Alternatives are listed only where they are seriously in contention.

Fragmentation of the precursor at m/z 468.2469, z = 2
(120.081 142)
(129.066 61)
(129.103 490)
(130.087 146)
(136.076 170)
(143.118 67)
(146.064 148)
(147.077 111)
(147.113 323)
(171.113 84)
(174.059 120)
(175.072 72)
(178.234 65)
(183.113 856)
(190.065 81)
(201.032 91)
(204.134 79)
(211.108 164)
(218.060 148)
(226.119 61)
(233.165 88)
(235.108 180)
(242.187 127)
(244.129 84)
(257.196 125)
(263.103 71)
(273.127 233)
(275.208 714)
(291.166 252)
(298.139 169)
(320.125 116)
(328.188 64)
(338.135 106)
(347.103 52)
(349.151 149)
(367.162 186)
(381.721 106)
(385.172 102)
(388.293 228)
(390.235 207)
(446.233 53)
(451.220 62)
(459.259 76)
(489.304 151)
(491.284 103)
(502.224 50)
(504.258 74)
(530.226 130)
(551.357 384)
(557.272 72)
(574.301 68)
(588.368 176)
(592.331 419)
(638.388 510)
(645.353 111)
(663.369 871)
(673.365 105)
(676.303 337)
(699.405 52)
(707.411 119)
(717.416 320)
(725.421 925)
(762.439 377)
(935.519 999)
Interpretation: [Acetyl]-MVATTDKK
Confidence in the match: very high, 99%
Modified residues: acetylation on the N-terminus
Calculated monoisotopic mass: 934.4794 Da
Bonds covered: 7 of 7
Precursor neutral mass: 934.479 Da
Residues the ladder does not order: none
Matched peaks: {"y1+": 147.11, "y2+": 275.21, "y3+": 390.24, "y4+": 491.28, "y5+": 592.33, "y6+": 663.37, "y7+": 762.44, "y7++": 381.72, "b1+": 174.06, "b2+": 273.13, "y1-H2O+": 129.10, "y1-NH3+": 130.09, "y2-H2O+": 257.20, "y6-H2O+": 645.35, "a1+": 146.06}

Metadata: The study's record names Spodoptera frugiperda and Trichoplusia ni. The sample: strain: High Five; material: cells; extract: tryptic peptides, high pH reversed-phase prefractionated; method: MaxQuant Andromeda peak list, HCD FTMS. Cleaved with trypsin. These are deconvoluted peaks, so an ion of higher charge, the precursor included, can appear at its 1+ m/z.